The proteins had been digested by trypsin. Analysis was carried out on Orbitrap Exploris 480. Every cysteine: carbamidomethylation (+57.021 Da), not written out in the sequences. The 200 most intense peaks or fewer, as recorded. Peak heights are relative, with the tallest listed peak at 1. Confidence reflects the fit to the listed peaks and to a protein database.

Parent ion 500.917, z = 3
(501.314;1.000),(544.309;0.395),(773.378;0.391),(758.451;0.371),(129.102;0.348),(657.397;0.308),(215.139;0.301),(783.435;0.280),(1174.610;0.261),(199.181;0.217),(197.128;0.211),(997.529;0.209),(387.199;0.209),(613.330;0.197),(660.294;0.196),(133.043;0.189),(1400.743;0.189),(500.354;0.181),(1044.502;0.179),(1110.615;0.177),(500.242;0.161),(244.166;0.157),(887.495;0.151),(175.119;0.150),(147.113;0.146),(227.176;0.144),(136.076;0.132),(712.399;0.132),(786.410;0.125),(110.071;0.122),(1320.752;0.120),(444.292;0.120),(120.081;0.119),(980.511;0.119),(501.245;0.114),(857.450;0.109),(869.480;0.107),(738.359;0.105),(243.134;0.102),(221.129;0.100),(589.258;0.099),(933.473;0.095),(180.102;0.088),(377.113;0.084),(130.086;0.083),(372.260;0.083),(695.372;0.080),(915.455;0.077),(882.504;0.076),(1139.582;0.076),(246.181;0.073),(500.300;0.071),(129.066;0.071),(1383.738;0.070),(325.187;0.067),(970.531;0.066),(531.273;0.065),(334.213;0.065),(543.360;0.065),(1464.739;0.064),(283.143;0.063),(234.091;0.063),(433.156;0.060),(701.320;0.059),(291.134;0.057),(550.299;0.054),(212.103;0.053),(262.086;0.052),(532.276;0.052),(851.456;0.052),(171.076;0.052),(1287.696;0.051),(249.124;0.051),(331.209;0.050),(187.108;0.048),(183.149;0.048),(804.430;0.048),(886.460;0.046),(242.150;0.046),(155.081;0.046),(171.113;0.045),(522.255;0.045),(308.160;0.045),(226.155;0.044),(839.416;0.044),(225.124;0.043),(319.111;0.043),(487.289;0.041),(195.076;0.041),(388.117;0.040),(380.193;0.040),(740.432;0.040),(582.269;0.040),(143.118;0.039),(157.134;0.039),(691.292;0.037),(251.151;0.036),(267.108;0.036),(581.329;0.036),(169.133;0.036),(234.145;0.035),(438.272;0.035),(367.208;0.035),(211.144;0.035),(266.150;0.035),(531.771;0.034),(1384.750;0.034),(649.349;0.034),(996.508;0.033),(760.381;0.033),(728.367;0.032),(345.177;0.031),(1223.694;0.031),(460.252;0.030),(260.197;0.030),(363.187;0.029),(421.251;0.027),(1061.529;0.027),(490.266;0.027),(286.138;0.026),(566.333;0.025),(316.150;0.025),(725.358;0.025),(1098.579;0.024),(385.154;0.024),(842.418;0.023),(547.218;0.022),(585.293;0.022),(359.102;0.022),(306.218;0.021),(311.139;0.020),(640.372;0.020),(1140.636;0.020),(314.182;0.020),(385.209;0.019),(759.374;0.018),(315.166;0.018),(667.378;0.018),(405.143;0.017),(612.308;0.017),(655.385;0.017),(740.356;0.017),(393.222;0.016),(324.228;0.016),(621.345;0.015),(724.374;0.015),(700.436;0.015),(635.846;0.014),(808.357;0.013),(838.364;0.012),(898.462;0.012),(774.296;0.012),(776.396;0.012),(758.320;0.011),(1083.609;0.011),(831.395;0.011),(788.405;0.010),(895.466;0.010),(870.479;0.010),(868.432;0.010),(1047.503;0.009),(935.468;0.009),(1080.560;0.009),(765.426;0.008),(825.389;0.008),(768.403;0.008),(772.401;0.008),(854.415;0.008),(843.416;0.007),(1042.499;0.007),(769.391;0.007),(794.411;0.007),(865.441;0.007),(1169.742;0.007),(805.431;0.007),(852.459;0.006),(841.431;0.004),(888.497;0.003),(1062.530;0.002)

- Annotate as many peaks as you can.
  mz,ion
147.113,y1
234.145,y2
363.187,y3
613.330,y5
712.399,y6
783.435,y7
882.504,y8
997.529,y9
1098.579,y10
243.134,b2
129.102,y1-H2O
130.086,y1-NH3
345.177,y3-H2O
695.372,y6-NH3
765.426,y7-H2O
980.511,y9-NH3
490.266,y9-H2O^2
1080.560,y10-H2O
225.124,b2-H2O
385.154,b3-H2O
215.139,a2
110.071,imm(H)
133.043,imm(C(cam))

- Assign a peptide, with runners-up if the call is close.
  EICTDVAVIHESK 0.99
Probable second peptide in the scan: NPLLQEM[Oxidation]LGDKPK, charge 3, m/z 500.27; its peaks: b2 212.103, y2 244.166, b3 325.187, y3 372.260, b4 438.272, y4 487.289, y5 544.309, b5 566.333, y6 657.397, y7 804.430, y8 933.473, y9 1061.529, y10 1174.610, y11 1287.696, y12 1384.750